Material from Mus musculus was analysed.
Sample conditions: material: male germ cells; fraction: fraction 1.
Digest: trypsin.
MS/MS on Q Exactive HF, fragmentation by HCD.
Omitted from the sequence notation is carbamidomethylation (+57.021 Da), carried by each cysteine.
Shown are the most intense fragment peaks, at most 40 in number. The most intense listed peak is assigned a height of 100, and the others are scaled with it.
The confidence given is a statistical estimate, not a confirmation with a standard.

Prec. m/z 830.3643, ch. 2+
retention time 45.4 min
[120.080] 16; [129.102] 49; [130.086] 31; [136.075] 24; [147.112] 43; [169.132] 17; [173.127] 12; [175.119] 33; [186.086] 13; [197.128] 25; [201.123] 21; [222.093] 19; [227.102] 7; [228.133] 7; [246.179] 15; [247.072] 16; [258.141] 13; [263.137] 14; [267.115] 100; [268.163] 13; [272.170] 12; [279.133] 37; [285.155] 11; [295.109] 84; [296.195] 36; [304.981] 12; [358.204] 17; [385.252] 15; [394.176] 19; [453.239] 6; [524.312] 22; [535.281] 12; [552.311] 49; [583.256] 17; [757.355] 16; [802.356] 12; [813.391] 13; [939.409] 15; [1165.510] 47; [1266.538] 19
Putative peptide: MYVTPEHTYDFEK
Assignment confidence: confident, 99%
Close rivals: none
Mass error: -8.8 ppm; Bond coverage: 6 of 12; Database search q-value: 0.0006; Protein's organism: Mus musculus; Measured neutral mass: 1658.714 Da; Specificity: one end was not made by the enzyme; Order taken from the database: M1-Y2, P5-E6, T8-E12
Annotation:
y1 147.112
y6 802.356
y7 939.409
y9 1165.510
y9^2 583.256
y10 1266.538
b2 295.109
b3 394.176
y1-H2O 129.102
y1-NH3 130.086
y2-H2O 258.141
a2 267.115
internal VT-CO 173.127
internal VT 201.123
internal PE 227.102
internal YV 263.137
immonium F 120.080
immonium Y 136.075